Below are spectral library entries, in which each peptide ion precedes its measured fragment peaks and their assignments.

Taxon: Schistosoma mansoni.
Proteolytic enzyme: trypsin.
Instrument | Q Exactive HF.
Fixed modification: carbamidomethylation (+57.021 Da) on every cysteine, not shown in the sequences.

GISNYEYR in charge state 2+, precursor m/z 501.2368
70.065 117
72.081 87
75.056 107
84.045 57 imm E-18
84.081 125
86.097 963 imm L/I
101.071 47
102.055 58 imm E
129.102 104
136.075 201 imm Y
143.118 917 a2
157.133 48
158.092 53 y1-17
171.112 155 b2
175.119 187 y1
187.107 120
215.138 181
243.134 81
258.144 42 b3
265.118 33 internal YE-28
293.112 56 internal YE
293.217 47
320.124 41
321.155 72 y2-17
338.181 306 y2
374.214 43
403.155 91
467.223 130 y3
487.300 44
558.335 172
630.288 253 y4
659.328 93
687.377 99
709.362 69
727.303 72 y5-17
744.329 197 y5
758.414 534
814.336 90 y6-17
831.359 999 y6
887.457 135
P(correct): 99%

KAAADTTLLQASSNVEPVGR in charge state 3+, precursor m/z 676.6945
143.080 68 internal AA
169.133 39
172.108 52
175.119 79 y1
202.082 63 internal SN
232.140 78 y2
242.149 150 internal LQ
247.144 48
298.175 39
300.118 33
320.090 46
411.233 86 y4-17
415.230 45
428.260 972 y4
457.239 42 b5
539.290 77 y5-18
556.357 128
557.303 475 y5
641.325 187 b7-18
656.370 336 y6
659.333 289 b7
685.397 46
744.423 60 a8
754.408 165 b8-18
770.414 338 y7
772.418 999 b8
840.421 40 y8-17
857.443 425 y8
885.502 433 b9
920.409 95
927.453 84 y9-17
944.479 753 y9
998.495 72 y10-17
1013.557 127 b10
1015.514 550 y10
1072.565 62
1084.599 38 b11
1126.555 111 y11-17
1143.577 159 y11
1272.676 33
P(correct): 99%